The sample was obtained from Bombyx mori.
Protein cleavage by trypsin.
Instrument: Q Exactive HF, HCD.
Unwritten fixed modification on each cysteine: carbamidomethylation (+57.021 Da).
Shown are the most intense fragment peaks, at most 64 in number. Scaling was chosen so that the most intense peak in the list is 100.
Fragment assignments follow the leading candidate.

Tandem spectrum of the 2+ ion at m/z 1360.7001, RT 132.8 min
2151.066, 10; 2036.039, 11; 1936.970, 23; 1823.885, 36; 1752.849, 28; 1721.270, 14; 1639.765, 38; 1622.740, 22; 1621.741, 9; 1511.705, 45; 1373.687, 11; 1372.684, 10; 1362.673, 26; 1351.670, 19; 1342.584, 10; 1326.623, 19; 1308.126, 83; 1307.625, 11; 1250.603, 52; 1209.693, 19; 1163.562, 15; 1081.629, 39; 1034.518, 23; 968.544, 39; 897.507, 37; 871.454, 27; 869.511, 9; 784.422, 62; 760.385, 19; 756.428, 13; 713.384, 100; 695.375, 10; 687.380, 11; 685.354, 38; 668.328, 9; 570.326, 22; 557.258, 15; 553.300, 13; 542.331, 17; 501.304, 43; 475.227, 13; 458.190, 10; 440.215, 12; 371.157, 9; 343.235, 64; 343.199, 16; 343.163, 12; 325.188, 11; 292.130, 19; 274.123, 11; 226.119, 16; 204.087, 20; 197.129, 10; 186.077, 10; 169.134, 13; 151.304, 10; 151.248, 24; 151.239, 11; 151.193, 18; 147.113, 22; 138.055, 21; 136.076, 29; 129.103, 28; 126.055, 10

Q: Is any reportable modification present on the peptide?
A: No, there is none to report.

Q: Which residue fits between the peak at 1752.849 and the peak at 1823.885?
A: Observed difference: 71.036. Matching residue: alanine (A). Residue mass: 71.037.

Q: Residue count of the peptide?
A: 25 residues in total.

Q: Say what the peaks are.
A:
m/z 147.113: y1
m/z 343.235: y3
m/z 501.304: y5
m/z 713.384: y7
m/z 871.454: y9
m/z 1034.518: y10
m/z 1163.562: y11
m/z 1326.623: y12
m/z 1511.705: y14
m/z 1639.765: y15
m/z 1752.849: y16
m/z 1823.885: y17
m/z 2036.039: y19
m/z 2151.066: y20
m/z 343.199: b3
m/z 570.326: b5
m/z 685.354: b6
m/z 784.422: b7
m/z 897.507: b8
m/z 968.544: b9
m/z 1081.629: b10
m/z 1209.693: b11
m/z 1936.970: b17
m/z 129.103: y1-H2O
m/z 695.375: y7-H2O
m/z 1621.741: y15-H2O
m/z 1622.740: y15-NH3
m/z 325.188: b3-H2O
m/z 440.215: b4-NH3
m/z 553.300: b5-NH3
m/z 668.328: b6-NH3
m/z 542.331: a5
m/z 756.428: a7
m/z 869.511: a8
m/z 169.134: internal-PV-CO
m/z 197.129: internal-PV
m/z 292.130: internal-QY
m/z 343.163: internal-DNI
m/z 371.157: internal-SAPD
m/z 458.190: internal-DNID
m/z 136.076: imm Y

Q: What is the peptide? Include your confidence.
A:
- KVDNIDVLAIQGQYEYSAPDGTPVK, firm, 99%

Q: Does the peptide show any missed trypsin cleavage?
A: 1 missed: after K1.

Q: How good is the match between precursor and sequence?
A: m/z (calc) = 1360.6925; error = +5.6 ppm.

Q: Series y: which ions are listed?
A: y1, y3, y5, y7, y9, y10, y11, y12, y14, y15, y16, y17, y19 and y20.

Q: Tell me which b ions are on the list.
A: b3, b5, b6, b7, b8, b9, b10, b11 and b17.